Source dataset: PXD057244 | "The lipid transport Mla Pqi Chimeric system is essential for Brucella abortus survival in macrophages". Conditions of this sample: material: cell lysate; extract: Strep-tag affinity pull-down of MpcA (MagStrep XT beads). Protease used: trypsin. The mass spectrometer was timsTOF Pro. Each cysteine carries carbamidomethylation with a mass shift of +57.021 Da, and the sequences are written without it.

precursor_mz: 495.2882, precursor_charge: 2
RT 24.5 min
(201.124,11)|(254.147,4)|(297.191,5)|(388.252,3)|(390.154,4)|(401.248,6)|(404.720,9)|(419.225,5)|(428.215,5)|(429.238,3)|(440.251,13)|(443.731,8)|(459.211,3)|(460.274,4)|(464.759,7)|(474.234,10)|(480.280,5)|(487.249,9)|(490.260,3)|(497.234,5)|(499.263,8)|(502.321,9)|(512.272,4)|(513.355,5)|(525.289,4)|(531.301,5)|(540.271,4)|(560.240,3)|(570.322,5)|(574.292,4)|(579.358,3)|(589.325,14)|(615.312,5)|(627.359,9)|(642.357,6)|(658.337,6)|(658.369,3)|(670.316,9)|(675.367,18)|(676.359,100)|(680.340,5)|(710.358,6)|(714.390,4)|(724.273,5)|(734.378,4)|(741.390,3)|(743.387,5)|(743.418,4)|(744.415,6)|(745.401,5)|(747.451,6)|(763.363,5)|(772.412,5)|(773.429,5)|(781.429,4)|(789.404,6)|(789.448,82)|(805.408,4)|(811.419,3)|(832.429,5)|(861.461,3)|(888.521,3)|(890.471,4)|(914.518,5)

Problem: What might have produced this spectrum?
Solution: TVISVSEVR
Certainty: confident

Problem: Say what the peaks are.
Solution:
490.26 → y4
589.33 → y5
676.36 → y6
789.45 → y7
888.52 → y8
201.12 → b2
772.41 → y7-NH3

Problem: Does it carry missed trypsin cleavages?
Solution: The peptide contains none.

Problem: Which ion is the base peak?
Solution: m/z 676.359 is labelled y6, which refers to the last 6 residues (SVSEVR), charge 1+.

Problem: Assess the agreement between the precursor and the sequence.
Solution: The calculated value is m/z 495.2849, and the resulting error is +6.6 ppm.